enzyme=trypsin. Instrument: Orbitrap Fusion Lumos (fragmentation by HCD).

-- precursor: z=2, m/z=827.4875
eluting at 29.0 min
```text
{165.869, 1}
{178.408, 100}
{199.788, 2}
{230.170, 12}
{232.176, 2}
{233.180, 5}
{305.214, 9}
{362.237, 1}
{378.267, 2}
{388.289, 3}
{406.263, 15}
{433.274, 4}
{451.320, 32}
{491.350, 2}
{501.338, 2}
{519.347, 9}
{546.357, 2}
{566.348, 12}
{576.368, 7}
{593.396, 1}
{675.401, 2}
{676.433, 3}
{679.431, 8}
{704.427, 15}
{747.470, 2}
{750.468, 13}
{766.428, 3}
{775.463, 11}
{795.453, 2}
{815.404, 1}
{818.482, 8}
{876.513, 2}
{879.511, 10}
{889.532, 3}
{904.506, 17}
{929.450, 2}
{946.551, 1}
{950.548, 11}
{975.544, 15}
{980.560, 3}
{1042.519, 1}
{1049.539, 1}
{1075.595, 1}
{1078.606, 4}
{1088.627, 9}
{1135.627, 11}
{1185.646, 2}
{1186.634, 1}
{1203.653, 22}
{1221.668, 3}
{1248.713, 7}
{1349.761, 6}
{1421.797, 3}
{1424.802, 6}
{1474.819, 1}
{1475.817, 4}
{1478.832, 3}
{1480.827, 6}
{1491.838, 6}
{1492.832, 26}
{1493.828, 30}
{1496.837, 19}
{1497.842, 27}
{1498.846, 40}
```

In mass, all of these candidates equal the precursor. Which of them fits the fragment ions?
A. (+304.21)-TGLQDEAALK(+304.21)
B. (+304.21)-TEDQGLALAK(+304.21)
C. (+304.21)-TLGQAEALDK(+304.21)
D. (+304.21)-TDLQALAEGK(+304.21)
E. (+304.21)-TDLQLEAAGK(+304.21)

C
Match counts for b and y ions: 8 for A, 4 for B, 18 for C, 5 for D and 5 for E.

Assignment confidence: 0.99
Peak assignments: whole tag (305.214), a1 (378.267), b1 (406.263), y1 (451.320), a2 (491.350), b2-H2O (501.338), b2 (519.347), y2 (566.348), b3 (576.368), a4 (676.433), y3 (679.431), b4 (704.427), a5 (747.470), y4 (750.468), b5 (775.463), p-H2O++ (818.482), a6 (876.513), y5 (879.511), b6 (904.506), y6 (950.548), b7 (975.544), y7 (1078.606), b8 (1088.627), y8 (1135.627), b9-H2O (1185.646), b9-NH3 (1186.634), b9 (1203.653), y9 (1248.713)